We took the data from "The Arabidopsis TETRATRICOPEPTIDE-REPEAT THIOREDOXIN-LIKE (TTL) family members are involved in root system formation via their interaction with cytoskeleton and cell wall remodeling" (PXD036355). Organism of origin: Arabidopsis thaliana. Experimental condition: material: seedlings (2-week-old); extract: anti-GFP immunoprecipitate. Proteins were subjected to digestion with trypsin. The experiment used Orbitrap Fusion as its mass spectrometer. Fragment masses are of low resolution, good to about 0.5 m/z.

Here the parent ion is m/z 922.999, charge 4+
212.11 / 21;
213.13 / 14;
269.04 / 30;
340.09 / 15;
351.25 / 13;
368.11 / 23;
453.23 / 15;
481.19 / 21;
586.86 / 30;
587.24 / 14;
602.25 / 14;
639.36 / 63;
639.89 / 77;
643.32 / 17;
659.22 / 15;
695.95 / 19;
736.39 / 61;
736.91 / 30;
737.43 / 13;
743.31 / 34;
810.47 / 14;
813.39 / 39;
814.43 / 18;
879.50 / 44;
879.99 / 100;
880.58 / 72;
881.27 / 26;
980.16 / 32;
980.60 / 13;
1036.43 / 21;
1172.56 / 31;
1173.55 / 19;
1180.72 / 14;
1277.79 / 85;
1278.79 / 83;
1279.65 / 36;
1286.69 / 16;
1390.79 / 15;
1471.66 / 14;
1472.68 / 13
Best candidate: FSDGH[Carbamidomethyl]IVPDFIADFISIPNGVLPPVLKPGVDISR
Posterior probability: 30%
Could also be: FSD[Carbamidomethyl]GHIVPDFIADFISIPNGVLPPVLKPGVDISR (confidence 10%)
Same sequence; the site is what is uncertain.
Measured neutral mass: 3687.967 Da
Peak annotations (best match):
  879.99 y(17)^2
  1277.79 y(12)
  1278.79 y(12) isotope
  639.36 y(12)^2
  736.39 b(13)^2
  813.39 b(7)
  743.31 y(7)
  1172.56 b(10)
  586.86 b(10)^2 or y(17)^3
  1036.43 y(20)^2
  1173.55 b(10) isotope
  695.95 y(13)^2
  814.43 b(7) isotope
  643.32 b(11)^2
  1390.79 y(13)
  1180.72 y(11)
  1471.66 b(13)
  1472.68 b(13) isotope